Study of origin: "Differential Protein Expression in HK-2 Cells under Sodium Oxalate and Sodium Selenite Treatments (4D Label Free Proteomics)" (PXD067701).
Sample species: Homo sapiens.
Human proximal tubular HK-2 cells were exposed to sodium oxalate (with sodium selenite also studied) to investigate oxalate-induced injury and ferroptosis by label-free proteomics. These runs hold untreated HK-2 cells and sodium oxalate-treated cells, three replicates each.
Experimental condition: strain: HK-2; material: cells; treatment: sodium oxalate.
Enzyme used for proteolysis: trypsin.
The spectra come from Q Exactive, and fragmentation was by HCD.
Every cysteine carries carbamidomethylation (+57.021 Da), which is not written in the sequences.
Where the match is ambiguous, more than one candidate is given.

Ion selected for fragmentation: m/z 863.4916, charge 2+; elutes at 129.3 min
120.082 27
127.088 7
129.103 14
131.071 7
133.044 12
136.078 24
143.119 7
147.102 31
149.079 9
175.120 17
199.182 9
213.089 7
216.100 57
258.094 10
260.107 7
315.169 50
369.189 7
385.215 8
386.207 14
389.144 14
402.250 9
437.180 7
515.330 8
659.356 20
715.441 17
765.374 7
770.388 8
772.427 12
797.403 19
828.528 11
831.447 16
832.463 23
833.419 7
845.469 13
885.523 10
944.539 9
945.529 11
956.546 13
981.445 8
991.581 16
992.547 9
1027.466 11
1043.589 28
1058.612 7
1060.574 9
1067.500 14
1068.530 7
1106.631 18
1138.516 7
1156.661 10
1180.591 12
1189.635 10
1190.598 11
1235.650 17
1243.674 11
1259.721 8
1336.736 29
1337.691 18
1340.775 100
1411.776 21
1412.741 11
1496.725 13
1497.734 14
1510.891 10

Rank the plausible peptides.
SQVAPSLSALIGEAVGAR, firm

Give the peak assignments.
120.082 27 unknown
127.088 7 unknown
129.103 14 unknown
131.071 7 unknown
133.044 12 unknown
136.078 24 unknown
143.119 7 unknown
147.102 31 unknown
149.079 9 unknown
175.120 17 y1
199.182 9 unknown
213.089 7 unknown
216.100 57 b2
258.094 10 unknown
260.107 7 unknown
315.169 50 b3
369.189 7 unknown
385.215 8 y4-NH3
386.207 14 b4
389.144 14 unknown
402.250 9 y4
437.180 7 unknown
515.330 8 unknown
659.356 20 y7
715.441 17 unknown
765.374 7 unknown
770.388 8 unknown
772.427 12 y8
797.403 19 unknown
828.528 11 unknown
831.447 16 unknown
832.463 23 unknown
833.419 7 unknown
845.469 13 unknown
885.523 10 y9
944.539 9 unknown
945.529 11 unknown
956.546 13 y10
981.445 8 unknown
991.581 16 unknown
992.547 9 unknown
1027.466 11 unknown
1043.589 28 y11
1058.612 7 unknown
1060.574 9 unknown
1067.500 14 unknown
1068.530 7 unknown
1106.631 18 b12-H2O
1138.516 7 unknown
1156.661 10 y12
1180.591 12 unknown
1189.635 10 unknown
1190.598 11 unknown
1235.650 17 b13-H2O
1243.674 11 unknown
1259.721 8 unknown
1336.736 29 unknown
1337.691 18 unknown
1340.775 100 y14
1411.776 21 y15
1412.741 11 unknown
1496.725 13 unknown
1497.734 14 unknown
1510.891 10 y16

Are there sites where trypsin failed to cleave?
The peptide contains none.

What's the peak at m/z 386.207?
m/z 386.207 = b4; the first 4 residues (SQVA), charge 1+.

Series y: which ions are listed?
y1, y4, y7, y8, y9, y10, y11, y12, y14, y15 and y16.

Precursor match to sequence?
We calculate m/z 863.4783, so the error is +15.4 ppm.